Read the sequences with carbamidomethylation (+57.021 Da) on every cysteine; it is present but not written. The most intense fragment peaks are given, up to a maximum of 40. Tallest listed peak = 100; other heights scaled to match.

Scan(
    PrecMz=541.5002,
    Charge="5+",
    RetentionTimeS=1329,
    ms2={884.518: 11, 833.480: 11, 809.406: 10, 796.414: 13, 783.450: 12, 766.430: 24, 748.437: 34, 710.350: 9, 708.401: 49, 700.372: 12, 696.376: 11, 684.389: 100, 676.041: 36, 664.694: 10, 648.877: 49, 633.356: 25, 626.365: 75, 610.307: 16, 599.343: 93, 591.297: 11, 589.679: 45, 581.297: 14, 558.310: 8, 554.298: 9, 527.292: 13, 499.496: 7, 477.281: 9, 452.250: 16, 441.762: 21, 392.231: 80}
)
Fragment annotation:
mz,ion
783.450,y7
392.231,y7 2+
441.762,y8 2+ +V
599.343,y11 2+ +DSL
648.877,y12 2+ +V
684.389,y13 2+ +A
748.437,y14 2+ +K
833.480,y16 2+ +GL
589.679,y17 3+ +T
676.041,y19 3+ +MQ
708.401,y20 3+ +P
581.297,b5
809.406,b7 +PM
766.430,y7-NH3
Candidates, best first:
- KSVHEPMQTGLKAVDSLVPIGRGQR: 0.90
Mods: none; Chemical formula: C116H199N37O35S; Cleavages seen: 11 of 24; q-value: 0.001; Observed mass: 2702.465 Da; Order taken from the database: K1-E5, G10-L11, D15-L17, P19-R25

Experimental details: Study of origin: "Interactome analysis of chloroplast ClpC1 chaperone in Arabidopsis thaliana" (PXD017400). The biological source of the sample is Arabidopsis thaliana. Conditions of this sample: material: rosette leaf, StrepTactin affinity eluate. Protease used: trypsin. Instrument of acquisition: Q Exactive.